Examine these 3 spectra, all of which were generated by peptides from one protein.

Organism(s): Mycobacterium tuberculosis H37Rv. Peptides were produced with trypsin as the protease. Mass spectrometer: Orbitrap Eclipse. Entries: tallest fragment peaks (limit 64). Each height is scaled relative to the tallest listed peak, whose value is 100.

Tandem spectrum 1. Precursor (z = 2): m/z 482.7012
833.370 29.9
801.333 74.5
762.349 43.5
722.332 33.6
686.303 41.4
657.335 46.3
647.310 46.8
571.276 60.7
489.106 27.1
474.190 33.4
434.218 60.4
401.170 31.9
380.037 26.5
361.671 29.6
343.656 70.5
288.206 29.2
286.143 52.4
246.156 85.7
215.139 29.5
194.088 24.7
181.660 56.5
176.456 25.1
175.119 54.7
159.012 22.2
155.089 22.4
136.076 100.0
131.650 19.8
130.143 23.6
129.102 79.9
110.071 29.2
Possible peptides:
1) YDDHC[Carbamidomethyl]VR (prob. 99%)
Interpreted peaks:
- imm. Y, 136.08
- y6, 801.33
- y5 2+, 343.66
- y4, 571.28
- y3, 434.22
- y1, 175.12
- y4 2+, 286.14
- y5, 686.30
- parent-NH3 2+, 474.19
- y6 2+, 401.17
- imm. H, 110.07

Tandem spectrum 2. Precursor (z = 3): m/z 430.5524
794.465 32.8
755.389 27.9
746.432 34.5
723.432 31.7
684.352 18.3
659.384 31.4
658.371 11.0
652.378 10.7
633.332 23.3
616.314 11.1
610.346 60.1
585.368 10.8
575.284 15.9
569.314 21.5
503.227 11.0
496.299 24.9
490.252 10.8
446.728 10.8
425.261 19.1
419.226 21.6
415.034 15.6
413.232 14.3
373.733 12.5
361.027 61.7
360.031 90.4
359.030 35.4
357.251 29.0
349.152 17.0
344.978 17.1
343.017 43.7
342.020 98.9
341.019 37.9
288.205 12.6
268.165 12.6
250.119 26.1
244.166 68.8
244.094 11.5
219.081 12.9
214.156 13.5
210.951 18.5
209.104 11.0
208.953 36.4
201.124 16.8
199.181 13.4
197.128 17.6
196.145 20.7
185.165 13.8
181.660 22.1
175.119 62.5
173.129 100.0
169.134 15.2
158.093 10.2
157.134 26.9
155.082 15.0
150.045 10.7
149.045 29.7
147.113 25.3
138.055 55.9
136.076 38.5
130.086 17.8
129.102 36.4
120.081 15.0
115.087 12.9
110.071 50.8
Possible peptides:
1) AM[Oxidation]NYAINAHLR (prob. 99%)
Interpreted peaks:
- y1, 175.12
- y5, 610.35
- imm. H, 110.07
- imm. Y, 136.08
- y7, 794.47
- y6, 723.43
- y4, 496.30
- y3, 425.26
- int(NYA), 349.15
- b2-CH4SO, 155.08
- b2, 219.08
- y2, 288.21
- b6-CH4SO, 616.31
- b5-CH4SO, 503.23
- y1-NH3, 158.09

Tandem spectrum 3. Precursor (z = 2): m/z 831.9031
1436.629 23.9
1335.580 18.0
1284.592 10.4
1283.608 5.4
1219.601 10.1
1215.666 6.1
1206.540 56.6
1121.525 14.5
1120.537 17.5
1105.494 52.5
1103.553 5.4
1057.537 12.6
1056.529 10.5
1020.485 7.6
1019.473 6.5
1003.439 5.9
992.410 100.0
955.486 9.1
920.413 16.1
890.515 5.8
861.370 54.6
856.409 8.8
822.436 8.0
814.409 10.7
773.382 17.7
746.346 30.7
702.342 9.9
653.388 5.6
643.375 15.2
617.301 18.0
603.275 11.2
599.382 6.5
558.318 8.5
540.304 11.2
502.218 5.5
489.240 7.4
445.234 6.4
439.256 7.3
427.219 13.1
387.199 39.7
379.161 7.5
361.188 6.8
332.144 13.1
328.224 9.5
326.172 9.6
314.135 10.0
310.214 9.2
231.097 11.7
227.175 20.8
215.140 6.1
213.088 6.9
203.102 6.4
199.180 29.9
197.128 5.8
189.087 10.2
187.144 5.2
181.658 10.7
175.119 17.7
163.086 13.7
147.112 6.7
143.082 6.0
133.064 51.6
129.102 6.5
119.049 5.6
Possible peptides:
1) LLTETLMDEQQGER (prob. 99%)
Interpreted peaks:
- y8, 992.41
- y10, 1206.54
- y7, 861.37
- y9, 1105.49
- y6, 746.35
- a2, 199.18
- y12, 1436.63
- b2, 227.18
- y5, 617.30
- y11, 1335.58
- y1, 175.12
- int(TET), 332.14
- int(TE), 231.10
- b5-H2O, 540.30
- int(TET-H2O), 314.14
- b3, 328.22
- b3-H2O, 310.21
- b5, 558.32
- y4, 489.24
- b4-H2O, 439.26
- int(TE-H2O), 213.09
- int(TE-CO), 203.10
- int(LT), 215.14
- int(LT-H2O), 197.13
- b6-H2O, 653.39
- int(LT-CO), 187.14

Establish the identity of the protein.
Trehalose-2-sulfate acyltransferase PapA2 (papA2, P9WIK7).

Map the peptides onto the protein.
AMNYAINAHLR (79-89), YDDHCVR (203-209), LLTETLMDEQQGER (256-269).

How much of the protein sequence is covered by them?
Covered residues: 32/468 (7%).